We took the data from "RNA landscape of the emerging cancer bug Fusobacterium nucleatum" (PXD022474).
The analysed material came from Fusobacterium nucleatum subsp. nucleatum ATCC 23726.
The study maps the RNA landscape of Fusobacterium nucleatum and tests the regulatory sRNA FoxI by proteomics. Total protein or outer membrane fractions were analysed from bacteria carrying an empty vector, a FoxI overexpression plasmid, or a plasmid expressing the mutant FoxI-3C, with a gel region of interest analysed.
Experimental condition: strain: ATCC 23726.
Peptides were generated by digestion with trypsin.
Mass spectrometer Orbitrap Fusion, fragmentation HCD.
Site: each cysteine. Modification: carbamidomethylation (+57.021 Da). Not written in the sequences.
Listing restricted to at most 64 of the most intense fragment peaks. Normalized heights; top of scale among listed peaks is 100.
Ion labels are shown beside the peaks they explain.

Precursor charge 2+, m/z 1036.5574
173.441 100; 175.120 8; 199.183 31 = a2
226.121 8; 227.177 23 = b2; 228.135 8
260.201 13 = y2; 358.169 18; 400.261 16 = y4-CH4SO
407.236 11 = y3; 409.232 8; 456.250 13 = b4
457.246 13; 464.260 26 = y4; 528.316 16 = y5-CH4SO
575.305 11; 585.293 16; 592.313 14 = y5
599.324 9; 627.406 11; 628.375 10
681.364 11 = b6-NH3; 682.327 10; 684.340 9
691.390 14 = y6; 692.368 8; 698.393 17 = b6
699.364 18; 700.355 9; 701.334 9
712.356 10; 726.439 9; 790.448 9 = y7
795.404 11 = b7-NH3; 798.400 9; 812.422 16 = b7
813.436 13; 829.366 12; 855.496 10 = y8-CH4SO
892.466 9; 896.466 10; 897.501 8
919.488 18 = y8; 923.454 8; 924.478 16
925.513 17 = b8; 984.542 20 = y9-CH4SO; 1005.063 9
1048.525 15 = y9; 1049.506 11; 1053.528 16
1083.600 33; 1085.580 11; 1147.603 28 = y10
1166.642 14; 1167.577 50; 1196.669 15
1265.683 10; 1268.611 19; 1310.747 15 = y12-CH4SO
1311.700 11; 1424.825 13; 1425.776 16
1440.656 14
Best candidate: LINDKNNIVEEVVQGM[Oxidation]IK
Reliability: 0.99
Other possibilities: none in contention
Precursor error: +0.9 ppm; Cleavages seen: 13 of 17; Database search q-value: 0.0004; Protein match: phosphoenolpyruvate--glycerone phosphotransferase (dhaK, D5RCT7); Position in protein: 4-21; Protein's organism: Fusobacterium nucleatum; Precursor neutral mass: 2071.100 Da; Residues whose order the peaks leave open: N3-D4, K5-N6, I17-K18